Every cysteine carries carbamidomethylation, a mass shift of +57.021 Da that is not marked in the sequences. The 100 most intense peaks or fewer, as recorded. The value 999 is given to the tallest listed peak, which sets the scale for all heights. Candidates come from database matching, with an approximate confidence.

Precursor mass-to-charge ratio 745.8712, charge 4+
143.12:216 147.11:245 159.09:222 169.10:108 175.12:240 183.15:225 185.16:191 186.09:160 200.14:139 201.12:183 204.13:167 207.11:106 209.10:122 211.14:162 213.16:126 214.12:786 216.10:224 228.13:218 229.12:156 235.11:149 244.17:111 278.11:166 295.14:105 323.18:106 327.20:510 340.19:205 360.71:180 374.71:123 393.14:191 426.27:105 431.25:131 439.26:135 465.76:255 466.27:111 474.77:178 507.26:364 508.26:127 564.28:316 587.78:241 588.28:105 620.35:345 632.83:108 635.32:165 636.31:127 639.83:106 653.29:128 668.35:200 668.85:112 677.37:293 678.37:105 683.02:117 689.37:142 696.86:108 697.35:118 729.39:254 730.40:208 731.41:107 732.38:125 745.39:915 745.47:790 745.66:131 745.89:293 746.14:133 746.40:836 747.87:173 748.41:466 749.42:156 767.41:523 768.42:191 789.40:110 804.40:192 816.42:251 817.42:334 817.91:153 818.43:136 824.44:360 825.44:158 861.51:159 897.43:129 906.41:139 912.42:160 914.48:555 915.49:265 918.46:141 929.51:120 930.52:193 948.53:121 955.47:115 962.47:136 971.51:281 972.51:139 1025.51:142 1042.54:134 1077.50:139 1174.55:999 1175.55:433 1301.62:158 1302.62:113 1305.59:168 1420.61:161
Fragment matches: no assignments
Best match: unknown

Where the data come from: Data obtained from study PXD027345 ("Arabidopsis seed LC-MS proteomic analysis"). The specimen is from Arabidopsis thaliana. The study follows total protein levels in Arabidopsis seeds at five physiological stages of germination: dry seed and 6, 26, 48 and 72 hours after imbibition, each in three biological replicates. The proteome was compared with total and polysome-associated mRNA from the same extracts to test whether changes in polysome association precede changes in protein abundance. Sample conditions: strain: Columbia-0; material: germinating seeds; genotype: wild type; extract: total protein, chloroform/methanol precipitation, tryptic digest. Proteolysis: trypsin. Precursors were fragmented using HCD; instrument: Q Exactive HF.